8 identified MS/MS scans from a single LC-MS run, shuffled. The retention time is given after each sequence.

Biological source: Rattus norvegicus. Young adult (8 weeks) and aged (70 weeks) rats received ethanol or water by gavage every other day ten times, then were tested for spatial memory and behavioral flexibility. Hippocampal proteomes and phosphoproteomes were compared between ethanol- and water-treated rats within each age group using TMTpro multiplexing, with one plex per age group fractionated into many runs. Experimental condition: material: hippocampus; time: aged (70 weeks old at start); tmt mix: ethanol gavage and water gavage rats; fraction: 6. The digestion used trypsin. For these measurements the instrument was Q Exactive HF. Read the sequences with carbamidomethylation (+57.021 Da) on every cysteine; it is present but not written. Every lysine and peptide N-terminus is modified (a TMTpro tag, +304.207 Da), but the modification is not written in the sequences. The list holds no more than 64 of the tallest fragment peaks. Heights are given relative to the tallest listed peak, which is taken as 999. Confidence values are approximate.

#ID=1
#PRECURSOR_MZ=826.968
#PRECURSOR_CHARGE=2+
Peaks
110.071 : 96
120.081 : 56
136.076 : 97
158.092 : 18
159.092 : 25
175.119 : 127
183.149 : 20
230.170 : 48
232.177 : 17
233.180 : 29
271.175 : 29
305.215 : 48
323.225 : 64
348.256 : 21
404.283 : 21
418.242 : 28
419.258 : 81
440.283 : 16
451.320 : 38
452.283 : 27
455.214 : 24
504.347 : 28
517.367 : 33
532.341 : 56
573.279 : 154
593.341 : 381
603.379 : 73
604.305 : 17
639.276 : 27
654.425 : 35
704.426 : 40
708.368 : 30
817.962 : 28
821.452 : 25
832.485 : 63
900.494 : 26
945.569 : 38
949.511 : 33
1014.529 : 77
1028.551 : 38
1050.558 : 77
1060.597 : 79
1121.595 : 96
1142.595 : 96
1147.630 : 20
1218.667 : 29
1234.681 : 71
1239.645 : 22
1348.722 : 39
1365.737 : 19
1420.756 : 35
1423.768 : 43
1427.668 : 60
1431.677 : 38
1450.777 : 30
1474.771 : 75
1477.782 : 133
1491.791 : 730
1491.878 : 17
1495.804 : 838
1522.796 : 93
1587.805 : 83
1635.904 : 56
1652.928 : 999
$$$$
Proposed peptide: NLATQLDSAFIR - 99%
Ion assignments: 120.081: imm. F, 158.092: y1-NH3, 175.119: y1, 271.175: y2-NH3, 305.215: tag ion, 418.242: y3-NH3, 419.258: b1, 504.347: a2, 532.341: b2, 593.341: y5, 603.379: b3, 704.426: b4, 708.368: y6, 817.962: p-H2O(2+), 821.452: y7, 832.485: b5, 945.569: b6, 949.511: y8, 1050.558: y9, 1060.597: b7, 1121.595: y10, 1147.630: b8, 1218.667: b9, 1234.681: y11, 1365.737: b10, 1652.928: p
Recorded at 79.7 min

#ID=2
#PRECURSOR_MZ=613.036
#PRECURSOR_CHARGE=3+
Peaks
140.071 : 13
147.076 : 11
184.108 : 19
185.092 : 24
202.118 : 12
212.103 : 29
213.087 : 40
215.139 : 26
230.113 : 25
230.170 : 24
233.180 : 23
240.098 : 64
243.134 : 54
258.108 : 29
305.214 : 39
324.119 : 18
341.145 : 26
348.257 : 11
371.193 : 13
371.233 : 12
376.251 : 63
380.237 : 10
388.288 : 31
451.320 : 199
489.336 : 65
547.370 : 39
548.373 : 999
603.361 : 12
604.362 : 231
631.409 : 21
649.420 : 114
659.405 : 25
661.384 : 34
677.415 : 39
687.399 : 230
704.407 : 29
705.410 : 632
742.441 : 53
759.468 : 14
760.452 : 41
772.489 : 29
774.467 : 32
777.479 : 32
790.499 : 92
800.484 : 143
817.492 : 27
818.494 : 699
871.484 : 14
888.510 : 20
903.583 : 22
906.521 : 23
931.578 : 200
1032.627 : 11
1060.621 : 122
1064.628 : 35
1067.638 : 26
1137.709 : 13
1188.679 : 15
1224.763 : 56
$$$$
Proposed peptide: ALDTLLEQTPK - 99%
Ion assignments: 202.118: int QT-CO, 212.103: int QT-H2O, 215.139: int TL, 230.113: int QT, 240.098: int EQ-H2O, 243.134: int LE, 258.108: int EQ, 305.214: tag ion, 348.257: a1, 371.193: int LEQ, 376.251: b1, 380.237: y4-H2O(2+), 451.320: y1, 489.336: b2, 548.373: y2, 604.362: b3, 631.409: y3-H2O, 649.420: y3, 677.415: a4, 687.399: b4-H2O, 705.410: b4, 759.468: y4-H2O, 760.452: y4-NH3, 777.479: y4, 790.499: a5, 800.484: b5-H2O, 818.494: b5, 888.510: y5-H2O, 903.583: a6, 906.521: y5, 931.578: b6, 1032.627: a7, 1060.621: b7, 1188.679: b8
Recorded at 81.0 min

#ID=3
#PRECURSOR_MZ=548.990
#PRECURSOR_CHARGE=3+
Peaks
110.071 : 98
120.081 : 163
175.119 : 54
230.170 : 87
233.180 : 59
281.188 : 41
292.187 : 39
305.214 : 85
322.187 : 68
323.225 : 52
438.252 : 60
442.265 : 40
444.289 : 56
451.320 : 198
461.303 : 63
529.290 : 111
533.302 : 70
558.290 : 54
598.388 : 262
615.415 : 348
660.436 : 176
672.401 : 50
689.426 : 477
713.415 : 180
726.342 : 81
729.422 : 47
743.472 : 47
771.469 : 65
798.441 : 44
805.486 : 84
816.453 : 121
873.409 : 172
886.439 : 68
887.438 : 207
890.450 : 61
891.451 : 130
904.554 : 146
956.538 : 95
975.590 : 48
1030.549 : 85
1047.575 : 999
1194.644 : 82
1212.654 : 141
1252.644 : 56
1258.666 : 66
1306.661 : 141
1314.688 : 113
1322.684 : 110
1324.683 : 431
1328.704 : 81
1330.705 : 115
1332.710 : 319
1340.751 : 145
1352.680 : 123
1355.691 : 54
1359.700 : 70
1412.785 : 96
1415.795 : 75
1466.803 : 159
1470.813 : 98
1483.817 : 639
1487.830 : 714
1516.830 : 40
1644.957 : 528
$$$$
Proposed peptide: RLDGSVDFK - 99%
Ion assignments: 120.081: imm. F, 305.214: tag ion, 451.320: y1, 598.388: y2, 672.401: b3-NH3, 689.426: b3, 713.415: y3, 729.422: b4-NH3, 816.453: b5-NH3, 956.538: y6, 1030.549: b7-NH3, 1047.575: b7, 1194.644: b8, 1644.957: p
Recorded at 49.1 min

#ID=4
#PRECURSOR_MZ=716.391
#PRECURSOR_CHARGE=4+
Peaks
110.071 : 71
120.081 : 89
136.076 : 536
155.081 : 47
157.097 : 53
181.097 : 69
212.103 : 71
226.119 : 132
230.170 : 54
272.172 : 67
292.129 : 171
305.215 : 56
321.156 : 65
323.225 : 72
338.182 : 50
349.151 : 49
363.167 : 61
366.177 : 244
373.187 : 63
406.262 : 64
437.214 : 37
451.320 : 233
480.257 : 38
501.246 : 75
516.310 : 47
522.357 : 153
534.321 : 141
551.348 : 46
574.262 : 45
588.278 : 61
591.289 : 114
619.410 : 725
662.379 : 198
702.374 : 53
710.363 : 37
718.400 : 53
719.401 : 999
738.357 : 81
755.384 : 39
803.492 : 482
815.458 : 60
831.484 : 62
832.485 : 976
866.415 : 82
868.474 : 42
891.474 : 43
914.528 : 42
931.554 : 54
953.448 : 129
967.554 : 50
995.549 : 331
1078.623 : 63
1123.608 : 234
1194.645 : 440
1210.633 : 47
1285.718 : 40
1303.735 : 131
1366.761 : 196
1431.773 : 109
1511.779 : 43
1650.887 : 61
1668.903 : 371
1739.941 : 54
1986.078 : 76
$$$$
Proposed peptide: TQQGLYQAPGPNPQFQSPPAK - 99%
Ion assignments: 120.081: imm. F, 136.076: imm. Y, 155.081: int PG, 212.103: int PN, 226.119: int PQ, 292.129: int YQ, 305.215: tag ion, 363.167: int YQA, 366.177: int PGPN, 373.187: int PQF, 406.262: b1, 437.214: int PNPQ, 451.320: y1, 501.246: int PQFQ, 516.310: b2-H2O, 522.357: y2, 534.321: b2, 588.278: int PQFQS, 591.289: int PGPNPQ, 619.410: y3, 662.379: b3, 702.374: b4-NH3, 719.401: b4, 803.492: y5, 815.458: b5-NH3, 832.485: b5, 914.528: y6-NH3, 931.554: y6, 967.554: a6, 995.549: b6, 1078.623: y7, 1123.608: b7, 1194.645: b8, 1285.718: y9-H2O, 1303.735: y9, 1431.773: p(2+), 1650.887: y13-H2O, 1668.903: y13, 1739.941: y14
Recorded at 62.3 min

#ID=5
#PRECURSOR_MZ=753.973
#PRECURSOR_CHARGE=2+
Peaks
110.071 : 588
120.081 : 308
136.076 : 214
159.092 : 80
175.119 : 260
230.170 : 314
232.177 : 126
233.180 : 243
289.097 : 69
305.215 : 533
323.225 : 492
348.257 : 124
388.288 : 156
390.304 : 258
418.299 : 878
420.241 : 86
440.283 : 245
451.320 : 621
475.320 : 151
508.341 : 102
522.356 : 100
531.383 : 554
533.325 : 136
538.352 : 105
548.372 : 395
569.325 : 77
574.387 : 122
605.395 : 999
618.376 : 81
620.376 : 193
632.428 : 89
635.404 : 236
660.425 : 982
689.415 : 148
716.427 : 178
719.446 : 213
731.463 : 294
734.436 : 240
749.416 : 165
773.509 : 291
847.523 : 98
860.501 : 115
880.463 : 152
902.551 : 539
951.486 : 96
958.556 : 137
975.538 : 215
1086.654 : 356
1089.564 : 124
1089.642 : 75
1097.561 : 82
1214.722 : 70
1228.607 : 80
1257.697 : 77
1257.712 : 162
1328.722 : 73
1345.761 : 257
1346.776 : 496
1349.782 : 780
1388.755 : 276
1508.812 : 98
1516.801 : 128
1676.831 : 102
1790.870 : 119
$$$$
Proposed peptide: LLEIEPGK - 99%
Ion assignments: 305.215: tag ion, 390.304: a1, 418.299: b1, 451.320: y1, 508.341: y2, 531.383: b2, 605.395: y3, 632.428: a3, 660.425: b3, 716.427: y4-H2O, 734.436: y4, 773.509: b4, 847.523: y5, 902.551: b5, 958.556: y6-H2O, 1089.642: y7
Recorded at 73.1 min

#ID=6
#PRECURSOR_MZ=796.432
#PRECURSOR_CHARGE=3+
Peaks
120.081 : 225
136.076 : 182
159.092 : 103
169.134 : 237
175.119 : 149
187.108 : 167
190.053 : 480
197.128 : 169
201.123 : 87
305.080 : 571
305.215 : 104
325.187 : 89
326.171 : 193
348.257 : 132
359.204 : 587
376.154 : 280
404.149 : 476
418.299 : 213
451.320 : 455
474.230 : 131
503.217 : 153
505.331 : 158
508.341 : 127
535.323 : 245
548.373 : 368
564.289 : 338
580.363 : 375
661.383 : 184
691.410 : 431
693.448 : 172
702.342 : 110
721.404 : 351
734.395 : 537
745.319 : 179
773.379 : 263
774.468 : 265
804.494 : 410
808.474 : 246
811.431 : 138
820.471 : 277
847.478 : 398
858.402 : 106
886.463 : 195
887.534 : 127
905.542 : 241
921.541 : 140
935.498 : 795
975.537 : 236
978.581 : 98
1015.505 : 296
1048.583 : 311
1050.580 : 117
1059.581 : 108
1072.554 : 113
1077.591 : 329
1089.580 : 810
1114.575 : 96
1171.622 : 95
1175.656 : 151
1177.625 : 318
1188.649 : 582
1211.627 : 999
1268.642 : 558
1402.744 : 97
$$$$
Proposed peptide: MVWVDLEMTGLDIEK - 99%
Ion assignments: 159.092: imm. W, 305.215: tag ion, 451.320: y1, 535.323: b2, 580.363: y2, 693.448: y3, 721.404: b3, 808.474: y4, 820.471: b4, 935.498: b5, 978.581: y6, 1048.583: b6, 1177.625: b7
Recorded at 102.0 min

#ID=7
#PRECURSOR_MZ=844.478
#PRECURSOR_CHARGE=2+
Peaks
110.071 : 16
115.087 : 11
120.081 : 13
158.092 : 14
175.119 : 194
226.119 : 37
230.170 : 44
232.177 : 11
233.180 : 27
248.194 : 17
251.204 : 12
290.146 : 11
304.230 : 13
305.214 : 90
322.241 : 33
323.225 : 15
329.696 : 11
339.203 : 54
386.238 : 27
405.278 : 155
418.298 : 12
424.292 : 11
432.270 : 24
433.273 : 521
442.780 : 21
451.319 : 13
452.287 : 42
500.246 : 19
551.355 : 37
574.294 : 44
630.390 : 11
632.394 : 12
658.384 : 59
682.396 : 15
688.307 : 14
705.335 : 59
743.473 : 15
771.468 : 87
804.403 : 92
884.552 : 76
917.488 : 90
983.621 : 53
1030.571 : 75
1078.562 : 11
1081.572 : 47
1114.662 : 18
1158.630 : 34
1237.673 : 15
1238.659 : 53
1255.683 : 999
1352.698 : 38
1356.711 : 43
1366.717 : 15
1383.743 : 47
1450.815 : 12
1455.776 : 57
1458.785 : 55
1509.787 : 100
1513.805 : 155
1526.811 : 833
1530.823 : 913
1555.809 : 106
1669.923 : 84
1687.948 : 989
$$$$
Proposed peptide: QPQLIVMGNLDR - 99%
Ion assignments: 158.092: y1-NH3, 175.119: y1, 290.146: y2, 305.214: tag ion, 339.203: int PQL, 405.278: a1, 433.273: b1, 452.287: int PQLI, 500.246: y4-NH3, 551.355: int PQLIV, 574.294: y5, 630.390: a3, 658.384: b3, 682.396: int PQLIVM, 688.307: y6-NH3, 705.335: y6, 743.473: a4, 771.468: b4, 804.403: y7, 884.552: b5, 917.488: y8, 983.621: b6, 1030.571: y9, 1114.662: b7, 1158.630: y10, 1237.673: y11-H2O, 1238.659: y11-NH3, 1255.683: y11, 1687.948: p
Recorded at 73.0 min

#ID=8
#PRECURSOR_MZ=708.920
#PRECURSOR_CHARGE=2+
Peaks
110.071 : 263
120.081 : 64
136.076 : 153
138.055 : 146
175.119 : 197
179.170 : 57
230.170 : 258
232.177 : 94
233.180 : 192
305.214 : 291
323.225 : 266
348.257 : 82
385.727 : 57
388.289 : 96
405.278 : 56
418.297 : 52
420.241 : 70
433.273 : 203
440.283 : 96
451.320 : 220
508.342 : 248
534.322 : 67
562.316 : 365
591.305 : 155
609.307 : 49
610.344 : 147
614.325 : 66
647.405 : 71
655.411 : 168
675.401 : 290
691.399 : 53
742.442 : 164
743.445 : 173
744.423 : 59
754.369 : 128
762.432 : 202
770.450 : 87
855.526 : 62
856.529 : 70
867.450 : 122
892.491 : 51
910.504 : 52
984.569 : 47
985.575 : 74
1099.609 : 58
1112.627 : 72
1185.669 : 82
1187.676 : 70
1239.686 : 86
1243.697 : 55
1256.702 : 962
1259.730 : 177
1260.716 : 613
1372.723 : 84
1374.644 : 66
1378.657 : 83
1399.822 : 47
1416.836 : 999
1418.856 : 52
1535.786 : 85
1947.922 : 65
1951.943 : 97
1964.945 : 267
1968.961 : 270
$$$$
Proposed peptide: QEISFGK - 99%
Ion assignments: 120.081: imm. F, 305.214: tag ion, 405.278: a1, 433.273: b1, 451.320: y1, 508.342: y2, 534.322: a2, 562.316: b2, 647.405: a3, 655.411: y3, 675.401: b3, 742.442: y4, 744.423: b4-H2O, 762.432: b4, 855.526: y5, 984.569: y6, 1416.836: p
Recorded at 54.8 min